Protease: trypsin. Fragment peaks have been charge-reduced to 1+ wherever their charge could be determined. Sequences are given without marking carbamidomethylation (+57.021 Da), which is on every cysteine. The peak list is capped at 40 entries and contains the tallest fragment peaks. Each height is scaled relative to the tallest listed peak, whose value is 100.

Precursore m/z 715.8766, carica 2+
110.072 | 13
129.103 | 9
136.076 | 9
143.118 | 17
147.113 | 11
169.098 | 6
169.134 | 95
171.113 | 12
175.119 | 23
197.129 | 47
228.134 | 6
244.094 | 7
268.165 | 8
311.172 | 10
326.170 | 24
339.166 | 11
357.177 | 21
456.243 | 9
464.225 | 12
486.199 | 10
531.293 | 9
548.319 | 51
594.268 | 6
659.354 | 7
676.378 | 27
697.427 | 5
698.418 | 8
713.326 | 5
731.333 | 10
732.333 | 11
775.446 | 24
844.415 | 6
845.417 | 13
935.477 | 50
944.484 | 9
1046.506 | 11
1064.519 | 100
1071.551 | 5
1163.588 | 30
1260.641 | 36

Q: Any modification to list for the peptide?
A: None to report.

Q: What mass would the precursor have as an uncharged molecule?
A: (m/z − 1.00728) × 2 = 1429.739 Da.

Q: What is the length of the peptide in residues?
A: 12 residues in total.

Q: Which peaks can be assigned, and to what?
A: 175.12 y1 +R | 548.32 y4 +PLY | 676.38 y5 +Q | 775.45 y6 +V | 935.48 y7 +C | 1064.52 y8 +E | 1163.59 y9 +V | 1260.64 y10 +P | 171.11 b2 +VA | 268.17 b3 +P | 531.29 y4-NH3 | 659.35 y5-NH3 | 1046.51 y8-H2O | 143.12 a2 | 169.10 internal AP | 169.13 internal PV-CO | 197.13 internal PV | 228.13 internal VQ | 326.17 internal PVE | 486.20 internal PVEC | 713.33 internal PVECVQ | 136.08 imm Y

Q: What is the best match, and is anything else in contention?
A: VAPVECVQPLYR (prob. 0.99)

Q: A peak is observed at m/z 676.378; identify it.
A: The peak at m/z 676.378 comes from y5, that is, the last 5 residues (QPLYR), charge 1+.